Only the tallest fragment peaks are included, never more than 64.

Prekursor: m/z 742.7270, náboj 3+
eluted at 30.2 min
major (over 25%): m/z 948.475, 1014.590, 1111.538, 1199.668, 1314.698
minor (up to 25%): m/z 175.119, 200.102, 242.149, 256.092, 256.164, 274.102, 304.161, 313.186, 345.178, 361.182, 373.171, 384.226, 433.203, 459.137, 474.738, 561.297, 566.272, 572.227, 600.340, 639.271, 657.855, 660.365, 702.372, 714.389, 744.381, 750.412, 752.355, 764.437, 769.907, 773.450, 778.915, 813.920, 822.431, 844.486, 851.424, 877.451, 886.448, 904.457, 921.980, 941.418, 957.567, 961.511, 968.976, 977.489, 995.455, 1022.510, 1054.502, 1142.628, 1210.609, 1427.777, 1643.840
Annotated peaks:
* 175.119 = y1
* 304.161 = y2
* 433.203 = y3
* 561.297 = y4
* 660.365 = y5
* 773.450 = y6
* 844.486 = y7
* 957.567 = y8
* 1014.590 = y9
* 1199.668 = y11
* 600.340 = y11²⁺
* 1314.698 = y12
* 657.855 = y12²⁺
* 1427.777 = y13
* 714.389 = y13²⁺
* 778.915 = y14²⁺
* 1643.840 = y15
* 822.431 = y15²⁺
* 921.980 = y17²⁺
* 256.164 = b3
* 384.226 = b4
* 769.907 = y14-H2O²⁺
* 813.920 = y15-NH3²⁺
* 877.451 = y16-H2O²⁺
* 977.489 = y18-NH3²⁺
* 200.102 = internal QA
* 242.149 = internal LQ
* 313.186 = internal ALQ
Proposed sequence: AALQAQSELDGQGLALVKEER 99%
Calculated mass: 2225.1652 Da
Explained intensity: 46%
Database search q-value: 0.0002
Precursor neutral mass: 2225.159 Da
Stretches of unproven order: A1-L3, A5-Q6, G11-Q12

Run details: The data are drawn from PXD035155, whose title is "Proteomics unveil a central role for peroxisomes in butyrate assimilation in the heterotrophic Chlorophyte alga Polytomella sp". This one is from Polytomella sp. SAG 198.80. The peptides come from proteins digested with trypsin. Acquisition instrument: Q Exactive HF.